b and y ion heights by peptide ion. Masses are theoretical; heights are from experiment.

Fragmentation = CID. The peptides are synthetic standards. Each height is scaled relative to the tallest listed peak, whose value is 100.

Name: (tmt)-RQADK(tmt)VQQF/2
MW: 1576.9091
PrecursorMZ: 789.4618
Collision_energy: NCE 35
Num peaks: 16
386.271 7 b1
514.330 2 b2
529.330 9 b5²⁺
578.864 12 b6²⁺
585.367 7 b3
596.830 1 y8²⁺
642.893 37 b7²⁺
700.394 100 b4
706.922 56 b8²⁺
878.530 92 y5
993.557 5 y6
1057.652 2 b5
1064.594 5 y7
1156.720 4 b6
1192.652 7 y8
1284.779 3 b7

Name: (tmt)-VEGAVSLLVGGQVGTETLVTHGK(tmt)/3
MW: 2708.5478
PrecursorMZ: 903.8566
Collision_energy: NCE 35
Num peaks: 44
285.682 4 y3²⁺
329.239 5 b1
336.206 3 y4²⁺
376.276 35 y1
385.740 1 y5²⁺
433.297 33 y2
442.282 4 y6²⁺
458.281 8 b2
492.806 3 y7²⁺
515.303 12 b3
570.356 31 y3
586.340 23 b4
636.361 11 y10²⁺
671.404 61 y4
685.408 29 b5
770.472 47 y5
772.440 19 b6
778.436 13 y13²⁺
806.946 20 y14²⁺
856.481 28 y15²⁺
883.556 40 y6
885.524 100 b7
913.023 3 y16²⁺
969.565 4 y17²⁺
984.604 9 y7
998.608 48 b8
1013.081 8 y18²⁺
1062.615 1 y19²⁺
1097.677 40 b9
1113.646 8 y8
1126.644 12 y21²⁺
1139.136 5 b21²⁺
1154.698 9 b10
1167.647 7 b22²⁺
1211.720 5 b11
1214.694 8 y9
1271.716 36 y10
1339.778 12 b12
1370.784 8 y11
1438.847 15 b13
1495.868 3 b14
1612.886 7 y14
1711.954 1 y15
1940.090 1 b18

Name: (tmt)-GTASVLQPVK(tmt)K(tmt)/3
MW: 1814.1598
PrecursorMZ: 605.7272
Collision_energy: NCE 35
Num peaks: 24
287.192 2 b1
367.270 7 y2²⁺
376.276 23 y1
388.239 7 b2
416.805 2 y3²⁺
459.276 7 b3
465.331 100 y4²⁺
529.360 19 y5²⁺
546.308 21 b4
585.902 30 y6²⁺
635.437 7 y7²⁺
645.377 60 b5
678.953 9 y8²⁺
714.471 16 y9²⁺
720.453 30 b10²⁺
733.534 16 y2
758.461 39 b6
764.995 9 y10²⁺
832.602 18 y3
886.520 51 b7
929.655 68 y4
1057.713 7 y5
1082.641 5 b9
1170.797 4 y6

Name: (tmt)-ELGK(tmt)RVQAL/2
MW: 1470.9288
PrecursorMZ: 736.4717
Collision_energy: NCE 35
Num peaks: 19
331.198 13 y3
359.213 33 b1
430.266 1 y4
443.792 4 b4²⁺
472.297 16 b2
500.827 53 y7²⁺
521.842 49 b5²⁺
529.318 6 b3
557.369 100 y8²⁺
571.377 19 b6²⁺
586.367 12 y5
635.406 69 b7²⁺
670.924 45 b8²⁺
886.576 9 b4
943.625 5 y6
1000.646 32 y7
1042.677 2 b5
1113.731 37 y8
1141.746 4 b6

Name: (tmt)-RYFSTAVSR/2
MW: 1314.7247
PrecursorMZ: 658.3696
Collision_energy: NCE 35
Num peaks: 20
262.151 4 y2
361.219 4 y3
384.206 1 y7²⁺
386.271 34 b1
432.257 7 y4
442.745 11 b5²⁺
478.264 38 b6²⁺
527.798 26 b7²⁺
533.304 5 y5
549.335 14 b2
571.314 62 b8²⁺
620.336 18 y6
696.403 4 b3
767.405 21 y7
783.435 4 b4
884.483 7 b5
930.468 100 y8
955.520 18 b6
1054.588 29 b7
1141.620 63 b8

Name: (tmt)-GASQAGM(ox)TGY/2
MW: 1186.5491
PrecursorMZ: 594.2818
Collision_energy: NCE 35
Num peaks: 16
182.081 8 y1
239.103 14 y2
340.150 49 y3
358.229 11 b2
445.261 8 b3
487.186 8 y4
544.207 24 y5
573.319 41 b4
615.244 30 y6
644.357 46 b5
701.378 19 b6
743.303 8 y7
830.335 8 y8
848.413 100 b7
949.461 30 b8
1006.482 16 b9

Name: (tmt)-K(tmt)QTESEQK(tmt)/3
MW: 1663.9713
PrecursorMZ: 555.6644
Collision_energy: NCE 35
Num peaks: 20
294.218 12 b1²⁺
358.247 25 b2²⁺
376.276 31 y1
408.771 22 b3²⁺
473.292 100 b4²⁺
475.753 3 y6²⁺
504.334 47 y2
516.808 44 b5²⁺
539.783 16 y7²⁺
581.329 69 b6²⁺
587.428 31 b1
633.377 22 y3
645.359 47 b7²⁺
715.487 6 b2
720.409 53 y4
849.452 22 y5
945.577 6 b4
950.499 9 y6
1078.558 9 y7
1161.652 3 b6

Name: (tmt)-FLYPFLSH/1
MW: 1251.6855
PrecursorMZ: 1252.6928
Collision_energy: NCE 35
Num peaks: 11
377.239 7 b1
490.323 25 b2
503.261 1 y4
600.314 25 y5
653.386 100 b3
750.439 4 b4
763.377 15 y6
876.461 18 y7
897.507 36 b5
1010.591 90 b6
1097.623 97 b7

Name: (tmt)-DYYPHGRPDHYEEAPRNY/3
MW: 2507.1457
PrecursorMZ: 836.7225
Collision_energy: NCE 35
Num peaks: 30
345.197 5 b1
439.704 1 y7²⁺
453.221 1 b5²⁺
508.260 4 b2
549.278 2 y4
559.783 5 b7²⁺
620.315 11 y5
665.823 100 b9²⁺
671.324 10 b3
734.352 3 b10²⁺
749.358 7 y6
768.377 2 b4
773.855 2 y12²⁺
802.366 3 y13²⁺
815.884 4 b11²⁺
870.896 2 y14²⁺
878.400 2 y7
880.405 9 b12²⁺
905.435 3 b5
919.422 8 y15²⁺
944.926 17 b13²⁺
962.457 1 b6
980.445 9 b14²⁺
1000.954 4 y16²⁺
1041.464 3 y8
1082.485 11 y17²⁺
1118.558 1 b7
1178.522 43 y9
1330.638 3 b9
1390.602 3 y11

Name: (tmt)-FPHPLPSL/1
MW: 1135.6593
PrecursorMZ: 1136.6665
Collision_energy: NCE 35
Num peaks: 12
316.187 2 y3
377.239 13 b1
429.271 2 y4
474.291 2 b2
526.324 20 y5
611.350 67 b3
663.382 3 y6
708.403 7 b4
760.435 79 y7
821.487 100 b5
918.540 2 b6
1005.572 17 b7

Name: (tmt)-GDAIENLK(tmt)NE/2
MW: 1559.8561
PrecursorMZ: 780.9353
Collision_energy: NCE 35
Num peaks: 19
287.192 6 b1
402.219 71 b2
473.256 22 b3
488.269 1 y6²⁺
544.811 2 y7²⁺
586.340 30 b4
619.361 24 y3
637.843 3 y9²⁺
650.387 100 b8²⁺
707.409 94 b9²⁺
715.382 93 b5
732.445 20 y4
829.425 25 b6
846.488 37 y5
942.509 19 b7
975.531 33 y6
1088.615 16 y7
1159.652 59 y8
1274.679 6 y9

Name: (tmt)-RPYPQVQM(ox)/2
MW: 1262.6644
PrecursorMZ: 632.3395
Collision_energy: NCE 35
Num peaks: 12
294.112 2 y2
386.271 22 b1
393.180 4 y3
436.253 11 b5²⁺
485.787 9 b6²⁺
549.817 100 b7²⁺
618.292 30 y5
646.387 15 b3
871.499 11 b5
878.408 15 y7
970.567 20 b6
1098.626 9 b7

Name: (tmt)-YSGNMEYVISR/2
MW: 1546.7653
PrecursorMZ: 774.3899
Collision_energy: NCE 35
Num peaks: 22
262.151 4 y2
375.235 5 y3
383.708 1 y6²⁺
393.234 25 b1
474.303 7 y4
480.266 13 b2
506.250 1 y8²⁺
537.287 11 b3
578.277 1 y10²⁺
637.367 62 y5
651.330 35 b4
766.409 13 y6
782.370 18 b5
897.450 12 y7
911.413 100 b6
1011.493 8 y8
1068.514 27 y9
1074.476 57 b7
1155.546 65 y10
1173.545 47 b8
1286.629 20 b9
1373.661 17 b10

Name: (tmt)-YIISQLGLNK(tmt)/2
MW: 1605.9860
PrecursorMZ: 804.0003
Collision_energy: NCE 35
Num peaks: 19
376.276 37 y1
393.234 63 b1
490.319 37 y2
506.318 82 b2
603.403 20 y3
607.887 4 y9²⁺
619.402 71 b3
660.424 90 y4
706.434 27 b4
773.508 69 y5
834.492 39 b5
901.567 27 y6
947.576 49 b6
988.599 100 y7
1004.598 27 b7
1101.683 73 y8
1117.682 27 b8
1214.767 41 y9
1231.725 24 b9